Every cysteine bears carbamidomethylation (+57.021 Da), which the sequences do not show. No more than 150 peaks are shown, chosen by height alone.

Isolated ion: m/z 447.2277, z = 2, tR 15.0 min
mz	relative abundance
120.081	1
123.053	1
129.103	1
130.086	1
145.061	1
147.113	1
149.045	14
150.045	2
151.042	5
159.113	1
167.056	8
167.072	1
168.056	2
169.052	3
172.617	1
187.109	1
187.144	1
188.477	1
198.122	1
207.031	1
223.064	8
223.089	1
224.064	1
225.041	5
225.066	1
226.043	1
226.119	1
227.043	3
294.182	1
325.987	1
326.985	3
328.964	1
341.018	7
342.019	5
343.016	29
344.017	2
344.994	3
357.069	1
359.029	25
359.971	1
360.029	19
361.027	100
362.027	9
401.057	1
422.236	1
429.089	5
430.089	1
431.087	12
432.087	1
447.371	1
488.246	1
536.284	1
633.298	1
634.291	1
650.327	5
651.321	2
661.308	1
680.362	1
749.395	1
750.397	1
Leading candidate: GSVNNGAFK [fairly confident]
Chemical formula: C38H60N12O13
Monoisotopic mass: 892.4403 Da
Cleavages seen: 6 of 8
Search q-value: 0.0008
Precursor neutral mass: 892.441 Da
Ion assignments:
m/z 650.327: y6
m/z 749.395: y7
m/z 536.284: y5
m/z 294.182: y2
m/z 226.119: b3-H2O
m/z 147.113: y1
m/z 633.298: y6-NH3
m/z 145.061: b2
m/z 750.397: y7 iso1
m/z 129.103: y1-H2O
m/z 422.236: y4
m/z 130.086: y1-NH3
m/z 120.081: F immonium

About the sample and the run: Digestion protease: trypsin. Acquisition: HCD on LTQ Orbitrap Elite.